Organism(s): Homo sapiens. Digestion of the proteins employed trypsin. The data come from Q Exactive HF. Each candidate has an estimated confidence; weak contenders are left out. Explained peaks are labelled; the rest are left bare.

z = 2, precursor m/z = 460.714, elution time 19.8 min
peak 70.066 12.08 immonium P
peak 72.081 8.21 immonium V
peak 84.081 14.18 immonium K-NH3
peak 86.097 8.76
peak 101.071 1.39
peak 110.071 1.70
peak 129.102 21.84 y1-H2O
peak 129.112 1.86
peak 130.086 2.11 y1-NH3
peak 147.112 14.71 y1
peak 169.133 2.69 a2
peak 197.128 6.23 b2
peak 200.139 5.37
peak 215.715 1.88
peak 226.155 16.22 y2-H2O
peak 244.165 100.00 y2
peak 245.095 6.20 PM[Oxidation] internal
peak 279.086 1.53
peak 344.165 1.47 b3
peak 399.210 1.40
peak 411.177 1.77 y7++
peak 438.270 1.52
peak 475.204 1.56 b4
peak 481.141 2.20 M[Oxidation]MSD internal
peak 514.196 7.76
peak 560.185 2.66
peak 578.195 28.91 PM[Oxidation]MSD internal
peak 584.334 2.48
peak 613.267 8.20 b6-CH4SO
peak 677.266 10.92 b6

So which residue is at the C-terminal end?
K, that is, lysine.

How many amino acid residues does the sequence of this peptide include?
The peptide is 8 residues long.

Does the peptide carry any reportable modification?
Yes, list oxidation on M3.

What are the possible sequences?
VPM[Oxidation]MSDPK
Reliability: probable, 85%
Alternatives: VPMM[Oxidation]SDPK - outside chance, 15%

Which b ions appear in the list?
b2, b3, b4 and b6.

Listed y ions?
y1, y2 and y7.

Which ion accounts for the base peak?
mz=244.165; ion=y2; description=the last 2 residues (PK), charge 1+